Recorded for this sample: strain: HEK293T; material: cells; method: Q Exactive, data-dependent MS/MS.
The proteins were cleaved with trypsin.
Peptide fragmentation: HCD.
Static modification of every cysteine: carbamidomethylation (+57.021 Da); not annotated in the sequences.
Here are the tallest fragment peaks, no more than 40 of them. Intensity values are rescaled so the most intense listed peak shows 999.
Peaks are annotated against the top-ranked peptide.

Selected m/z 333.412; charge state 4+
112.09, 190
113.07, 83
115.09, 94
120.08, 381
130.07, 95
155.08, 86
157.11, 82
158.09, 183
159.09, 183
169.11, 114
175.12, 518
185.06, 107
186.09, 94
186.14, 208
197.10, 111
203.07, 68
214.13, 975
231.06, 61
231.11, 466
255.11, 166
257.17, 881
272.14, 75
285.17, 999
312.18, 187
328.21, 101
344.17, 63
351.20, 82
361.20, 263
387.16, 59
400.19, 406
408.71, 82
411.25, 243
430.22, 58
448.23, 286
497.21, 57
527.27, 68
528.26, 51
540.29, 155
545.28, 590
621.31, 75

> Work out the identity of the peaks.
* 112.09 = immonium R-NH3
* 157.11 = y1-H2O
* 158.09 = y1-NH3
* 159.09 = immonium W
* 175.12 = y1
* 186.14 = a2
* 197.10 = b2-NH3
* 203.07 = int(DD-CO)
* 214.13 = b2
* 231.06 = int(DD)
* 257.17 = a3
* 272.14 = int(DR)
* 285.17 = b3
* 344.17 = y2-NH3
* 351.20 = y5++
* 361.20 = y2
* 387.16 = int(DDR)
* 400.19 = b4
* 408.71 = y6++
* 430.22 = y3-H2O
* 448.23 = y3
* 497.21 = b5-H2O
* 527.27 = y4-H2O
* 528.26 = y4-NH3
* 545.28 = y4

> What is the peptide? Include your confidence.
{"RGADDDRPSWR": "confident"}

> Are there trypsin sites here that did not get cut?
The missed-cleavage count is 1, with no cut after R1.

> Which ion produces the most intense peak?
The peak at m/z 285.17 comes from b3, that is, the first 3 residues (RGA), charge 1+.